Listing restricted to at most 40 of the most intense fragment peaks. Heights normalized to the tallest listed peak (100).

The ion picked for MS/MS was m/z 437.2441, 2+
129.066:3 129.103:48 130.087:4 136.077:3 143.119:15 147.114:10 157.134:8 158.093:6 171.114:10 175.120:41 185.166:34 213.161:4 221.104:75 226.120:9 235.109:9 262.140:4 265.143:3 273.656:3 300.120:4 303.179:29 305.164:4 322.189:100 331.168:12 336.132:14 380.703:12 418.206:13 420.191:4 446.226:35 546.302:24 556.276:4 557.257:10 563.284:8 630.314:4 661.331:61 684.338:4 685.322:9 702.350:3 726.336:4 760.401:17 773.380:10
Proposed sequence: IVDKDGAR
Certainty: 99%
Mods: none | Precursor error: +2.4 ppm | Intensity explained: 39% | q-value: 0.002 | Neutral mass: 872.474 Da
Peak assignments:
129.066 3 ?
129.103 48 ?
130.087 4 ?
136.077 3 ?
143.119 15 ?
147.114 10 ?
157.134 8 ?
158.093 6 y1-17
171.114 10 ?
175.120 41 y1
185.166 34 a2
213.161 4 b2
221.104 75 ?
226.120 9 ?
235.109 9 ?
262.140 4 ?
265.143 3 y5-17^2
273.656 3 y5^2
300.120 4 ?
303.179 29 y3
305.164 4 ?
322.189 100 ?
331.168 12 y6^2
336.132 14 ?
380.703 12 y7^2
418.206 13 y4
420.191 4 ?
446.226 35 ?
546.302 24 y5
556.276 4 ?
557.257 10 ?
563.284 8 ?
630.314 4 ?
661.331 61 y6
684.338 4 ?
685.322 9 ?
702.350 3 ?
726.336 4 ?
760.401 17 y7
773.380 10 ?

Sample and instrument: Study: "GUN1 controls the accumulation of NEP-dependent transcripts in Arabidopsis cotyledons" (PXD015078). The sample material stems from Arabidopsis thaliana. The proteins underwent trypsin digestion. The mass spectrometer used for acquisition was Q Exactive.